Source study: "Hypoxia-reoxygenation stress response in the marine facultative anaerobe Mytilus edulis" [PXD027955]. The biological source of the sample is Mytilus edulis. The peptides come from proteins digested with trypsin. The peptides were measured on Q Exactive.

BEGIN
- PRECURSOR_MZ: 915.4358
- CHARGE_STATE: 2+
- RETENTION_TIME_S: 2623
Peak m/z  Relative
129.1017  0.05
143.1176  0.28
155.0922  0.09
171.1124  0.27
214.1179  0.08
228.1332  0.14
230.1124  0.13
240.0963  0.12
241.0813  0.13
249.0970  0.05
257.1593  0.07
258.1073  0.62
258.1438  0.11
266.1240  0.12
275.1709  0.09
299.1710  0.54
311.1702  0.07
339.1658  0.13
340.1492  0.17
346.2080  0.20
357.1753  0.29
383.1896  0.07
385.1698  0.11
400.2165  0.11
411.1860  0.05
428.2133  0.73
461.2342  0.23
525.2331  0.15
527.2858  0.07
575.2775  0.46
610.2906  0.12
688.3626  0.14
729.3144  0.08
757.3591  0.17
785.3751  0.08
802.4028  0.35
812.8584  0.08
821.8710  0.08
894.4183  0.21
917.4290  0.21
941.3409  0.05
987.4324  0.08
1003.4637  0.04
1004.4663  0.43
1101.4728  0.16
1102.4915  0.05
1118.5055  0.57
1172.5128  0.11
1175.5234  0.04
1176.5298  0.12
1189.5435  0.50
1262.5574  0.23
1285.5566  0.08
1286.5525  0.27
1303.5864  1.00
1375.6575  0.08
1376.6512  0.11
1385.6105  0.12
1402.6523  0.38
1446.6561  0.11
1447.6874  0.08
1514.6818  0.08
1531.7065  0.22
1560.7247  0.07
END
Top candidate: AVQEVNANSDNLNDAQK 99%
PTMs: none
Mass error: +1.0 ppm
Explained intensity: 77%
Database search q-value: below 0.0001
From protein: PrlC (MEDL_1095, A0A8S3PS05)
Position in protein: 179-195
Residues whose order the peaks leave open: A1-V2, Q16-K17
Interpreted peaks: 129.1017 (y1-H2O), 143.1176 (a2), 171.1124 (b2), 214.1179 (internal VN), 228.1332 (internal VQ), 230.1124 (internal QE-CO), 240.0963 (internal QE-H2O), 257.1593 (y2-H2O), 258.1073 (internal QE), 258.1438 (y2-NH3), 275.1709 (y2), 299.1710 (b3), 339.1658 (internal VQE-H2O), 346.2080 (y3), 357.1753 (internal VQE), 400.2165 (a4), 411.1860 (b4-NH3), 428.2133 (b4), 461.2342 (y4), 527.2858 (b5), 575.2775 (y5), 688.3626 (y6), 785.3751 (y7-NH3), 802.4028 (y7), 821.8710 (y15-NH3++), 917.4290 (y8), 987.4324 (y9-NH3), 1004.4663 (y9), 1101.4728 (y10-NH3), 1118.5055 (y10), 1172.5128 (y11-NH3), 1189.5435 (y11), 1286.5525 (y12-NH3), 1303.5864 (y12), 1402.6523 (y13), 1514.6818 (y14-NH3), 1531.7065 (y14)